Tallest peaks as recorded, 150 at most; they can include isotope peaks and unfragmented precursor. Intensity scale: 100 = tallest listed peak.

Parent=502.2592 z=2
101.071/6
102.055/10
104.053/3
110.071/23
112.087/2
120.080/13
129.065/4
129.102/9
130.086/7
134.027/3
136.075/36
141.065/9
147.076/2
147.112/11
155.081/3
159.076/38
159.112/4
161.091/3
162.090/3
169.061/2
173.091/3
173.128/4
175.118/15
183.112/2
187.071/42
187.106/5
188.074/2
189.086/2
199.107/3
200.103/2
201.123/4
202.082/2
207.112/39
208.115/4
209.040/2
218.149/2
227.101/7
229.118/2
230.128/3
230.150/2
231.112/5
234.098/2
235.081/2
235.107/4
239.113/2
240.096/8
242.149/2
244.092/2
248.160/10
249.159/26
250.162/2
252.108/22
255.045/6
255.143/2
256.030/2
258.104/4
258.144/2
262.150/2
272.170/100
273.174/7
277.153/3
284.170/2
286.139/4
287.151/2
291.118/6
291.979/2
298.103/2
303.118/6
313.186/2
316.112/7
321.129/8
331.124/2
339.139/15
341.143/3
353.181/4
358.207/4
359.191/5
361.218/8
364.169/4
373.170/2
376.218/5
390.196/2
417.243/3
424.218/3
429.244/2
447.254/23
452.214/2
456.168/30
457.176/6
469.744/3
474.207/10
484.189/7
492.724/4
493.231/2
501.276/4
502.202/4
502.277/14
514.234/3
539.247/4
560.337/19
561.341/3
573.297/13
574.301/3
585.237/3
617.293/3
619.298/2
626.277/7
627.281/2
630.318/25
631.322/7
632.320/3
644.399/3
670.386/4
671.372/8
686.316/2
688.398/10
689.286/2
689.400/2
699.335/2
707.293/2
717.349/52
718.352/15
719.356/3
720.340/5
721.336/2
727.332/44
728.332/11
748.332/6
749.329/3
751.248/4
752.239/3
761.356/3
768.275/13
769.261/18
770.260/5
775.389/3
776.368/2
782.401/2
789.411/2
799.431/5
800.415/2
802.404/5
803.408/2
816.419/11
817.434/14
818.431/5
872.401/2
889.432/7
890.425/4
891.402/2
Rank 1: DAEQLAQTK
Certainty: 0.99
Modifications: none; Chemical formula: C41H70N12O17; Calculated mass: 1002.4982 Da; Precursor mass error: +5.6 ppm; Intensity explained: 23%; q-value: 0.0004; Protein match: Protein translocase subunit SecD (secD, Q9KTY7); Protein positions: 181-189; Precursor neutral mass: 1002.504 Da; Order not fixed by the main ion series: D1-A2
Identified fragments: b2 = 187.07, a2 = 159.08, y4 = 447.25, y5 = 560.34, y7 = 817.43, y1 = 147.11, y2 = 248.16, Imm-E = 102.06, y6 = 688.40, y1-H2O = 129.10, y6-NH3 = 671.37, y1-NH3 = 130.09, b3 = 316.11, Imm-Q = 101.07, y3-NH3 = 359.19, y7-H2O = 799.43, y7 13C = 818.43, y3 = 376.22, y6-H2O = 670.39, b5-H2O = 539.25, y3-H2O = 358.21, y5 13C = 561.34, y7-NH3 = 800.42, int(QLA) = 313.19, y6 13C = 689.40, b3-H2O = 298.10, b2 13C = 188.07, b2-H2O = 169.06, y2-H2O = 230.15, y4-H2O = 429.24

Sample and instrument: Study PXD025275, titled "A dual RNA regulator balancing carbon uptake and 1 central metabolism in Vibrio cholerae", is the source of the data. Organism of origin: Vibrio cholerae O1 biovar El Tor str. N16961. Proteins were digested with trypsin. Mass spectrometer Q Exactive Plus, fragmentation HCD.